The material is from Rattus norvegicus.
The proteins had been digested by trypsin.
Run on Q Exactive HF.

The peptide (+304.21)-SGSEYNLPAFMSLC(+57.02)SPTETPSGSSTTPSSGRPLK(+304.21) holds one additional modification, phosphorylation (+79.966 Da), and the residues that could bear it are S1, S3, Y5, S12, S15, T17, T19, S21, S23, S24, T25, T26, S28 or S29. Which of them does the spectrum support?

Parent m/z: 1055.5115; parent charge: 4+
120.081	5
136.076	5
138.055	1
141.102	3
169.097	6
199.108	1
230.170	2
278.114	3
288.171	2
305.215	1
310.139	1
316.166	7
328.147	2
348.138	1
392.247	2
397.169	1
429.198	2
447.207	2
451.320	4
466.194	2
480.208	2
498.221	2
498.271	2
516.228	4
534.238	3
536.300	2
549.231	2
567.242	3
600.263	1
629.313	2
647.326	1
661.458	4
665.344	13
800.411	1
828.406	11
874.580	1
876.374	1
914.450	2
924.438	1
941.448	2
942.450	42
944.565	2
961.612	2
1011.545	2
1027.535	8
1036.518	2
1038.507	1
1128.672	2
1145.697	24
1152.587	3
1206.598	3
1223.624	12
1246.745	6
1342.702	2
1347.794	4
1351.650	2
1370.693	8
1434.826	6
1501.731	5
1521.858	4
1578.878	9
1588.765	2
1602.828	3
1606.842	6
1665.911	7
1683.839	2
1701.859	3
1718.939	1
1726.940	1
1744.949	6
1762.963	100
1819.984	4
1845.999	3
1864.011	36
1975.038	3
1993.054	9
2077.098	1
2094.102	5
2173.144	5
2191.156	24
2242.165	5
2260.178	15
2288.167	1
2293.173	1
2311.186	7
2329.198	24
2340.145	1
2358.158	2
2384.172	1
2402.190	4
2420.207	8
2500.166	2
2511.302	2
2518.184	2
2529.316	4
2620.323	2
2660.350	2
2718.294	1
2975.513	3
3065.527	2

Fits S15, not T17: y18 at 2094.102 and y19 at 2191.156. Looking at b12 at 1588.765, b13 at 1701.859 and y20 at 2358.158, the match is with S15, not with S12. Modification at S15 explains y16 at 1864.011, y17 at 1993.054 and y19 at 2191.156; modification at T19 does not. S15 carries the modification: (+304.21)-SGSEYNLPAFMSLC(+57.02)S(+79.97)PTETPSGSSTTPSSGRPLK(+304.21).

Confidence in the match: very likely, 90%
Explained peaks:
120.081	immonium F
136.076	immonium Y
141.102	int. PA-CO
169.097	int. PA
199.108	int. PT
278.114	int. YN
305.215	whole tag
316.166	int. PAF
392.247	b1
429.198	int. PTET
447.207	int. PAFM
451.320	y1
534.238	int. PAFMS
536.300	b3
647.326	int. PAFMSL
661.458	y3
665.344	b4
800.411	a5
828.406	b5
874.580	y5
914.450	a6
924.438	b6-H2O
942.450	b6
961.612	y6
1038.507	b7-NH3
1128.672	y8-NH3
1145.697	y8
1152.587	b8
1206.598	b9-NH3
1223.624	b9
1246.745	y9
1342.702	a10
1347.794	y10
1370.693	b10
1434.826	y11
1501.731	b11
1521.858	y12
1578.878	y13
1588.765	b12
1665.911	y14
1683.839	b13-H2O
1701.859	b13
1744.949	y15-H2O
1762.963	y15
1845.999	y16-H2O
1864.011	y16
1975.038	y17-H2O
1993.054	y17
2094.102	y18
2173.144	y19-H2O
2191.156	y19
2260.178	y20-H3PO4
2340.145	y20-H2O
2358.158	y20
2420.207	y21-H3PO4
2500.166	y21-H2O
2518.184	y21
2620.323	y23-H3PO4
2718.294	y23